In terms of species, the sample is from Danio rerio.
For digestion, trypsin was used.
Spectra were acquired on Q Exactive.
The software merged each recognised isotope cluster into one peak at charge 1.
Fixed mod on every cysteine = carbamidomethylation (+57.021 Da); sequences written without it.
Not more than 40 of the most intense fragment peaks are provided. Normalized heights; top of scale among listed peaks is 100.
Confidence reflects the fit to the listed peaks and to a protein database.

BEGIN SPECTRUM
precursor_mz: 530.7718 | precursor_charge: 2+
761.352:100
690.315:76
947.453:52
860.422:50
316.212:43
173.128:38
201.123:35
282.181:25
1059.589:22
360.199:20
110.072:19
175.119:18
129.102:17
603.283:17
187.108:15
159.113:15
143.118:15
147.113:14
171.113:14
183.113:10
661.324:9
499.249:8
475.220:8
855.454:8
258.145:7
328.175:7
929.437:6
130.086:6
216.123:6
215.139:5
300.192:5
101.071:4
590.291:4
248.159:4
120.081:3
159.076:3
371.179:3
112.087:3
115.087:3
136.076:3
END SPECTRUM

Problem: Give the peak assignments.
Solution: 175.119 = y1; 360.199 = y3; 603.283 = y5; 690.315 = y6; 761.352 = y7; 860.422 = y8; 947.453 = y9; 201.123 = b2; 300.192 = b3; 929.437 = y9-H2O; 183.113 = b2-H2O; 282.181 = b3-H2O; 173.128 = a2; 143.118 = int(VA-CO); 159.076 = int(AS); 159.113 = int(SV-CO); 171.113 = int(VA); 187.108 = int(SV); 258.145 = int(SVA); 101.071 = imm Q; 112.087 = imm R-NH3

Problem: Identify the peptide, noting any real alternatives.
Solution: ISVASQDNAR, very high

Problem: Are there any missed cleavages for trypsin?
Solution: No missed sites.

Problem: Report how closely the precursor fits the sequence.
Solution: -1.7 ppm, based on a calculated m/z of 530.7727.

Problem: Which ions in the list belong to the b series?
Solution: b2 and b3.